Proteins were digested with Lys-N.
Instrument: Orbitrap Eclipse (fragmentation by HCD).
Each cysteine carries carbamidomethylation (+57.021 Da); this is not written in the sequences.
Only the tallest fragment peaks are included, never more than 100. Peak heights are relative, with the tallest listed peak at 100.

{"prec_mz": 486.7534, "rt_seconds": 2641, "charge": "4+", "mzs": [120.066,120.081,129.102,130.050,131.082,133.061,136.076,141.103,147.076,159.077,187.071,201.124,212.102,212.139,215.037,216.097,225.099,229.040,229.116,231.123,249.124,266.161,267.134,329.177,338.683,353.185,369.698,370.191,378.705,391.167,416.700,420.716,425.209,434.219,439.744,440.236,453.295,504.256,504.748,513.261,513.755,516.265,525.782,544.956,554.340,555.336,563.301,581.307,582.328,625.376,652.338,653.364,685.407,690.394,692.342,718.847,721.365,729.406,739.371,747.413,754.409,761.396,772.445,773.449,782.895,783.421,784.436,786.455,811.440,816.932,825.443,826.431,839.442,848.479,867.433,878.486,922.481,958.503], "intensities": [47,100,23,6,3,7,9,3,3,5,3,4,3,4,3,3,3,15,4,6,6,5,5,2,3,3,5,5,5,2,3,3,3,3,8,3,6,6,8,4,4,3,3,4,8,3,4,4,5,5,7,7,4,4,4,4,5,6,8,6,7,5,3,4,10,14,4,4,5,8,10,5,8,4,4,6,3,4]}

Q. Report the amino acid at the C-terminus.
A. T, threonine.

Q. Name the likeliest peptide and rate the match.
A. KHSLDASQGTATGPRGIFT
Probability: 0.99

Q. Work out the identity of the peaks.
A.
120.066 → y1
120.081 → immonium F
131.082 → int AS-CO
159.077 → int AS
187.071 → int DA
201.124 → int SL
216.097 → int SQ
225.099 → int HS
229.116 → int LD
249.124 → y2-H2O
266.161 → b2
267.134 → y2
370.191 → b7^2
425.209 → b8-H2O^2
434.219 → b8^2
504.256 → b10-H2O^2
504.748 → b10-NH3^2
513.261 → b10^2
563.301 → b5-H2O
581.307 → b5
652.338 → b6
690.394 → y6
721.365 → b7-H2O
729.406 → y7-H2O
739.371 → b7
747.413 → y7
782.895 → b16^2
839.442 → b17^2
867.433 → b8

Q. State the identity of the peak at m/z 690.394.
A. m/z 690.394, ion y6, the last 6 residues (PRGIFT), charge 1+.

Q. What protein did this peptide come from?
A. Pyruvate dehydrogenase protein X component, mitochondrial (PDHX, O00330), residues 194 to 212.

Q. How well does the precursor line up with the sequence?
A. Error -0.8 ppm vs. calculated m/z 486.7538.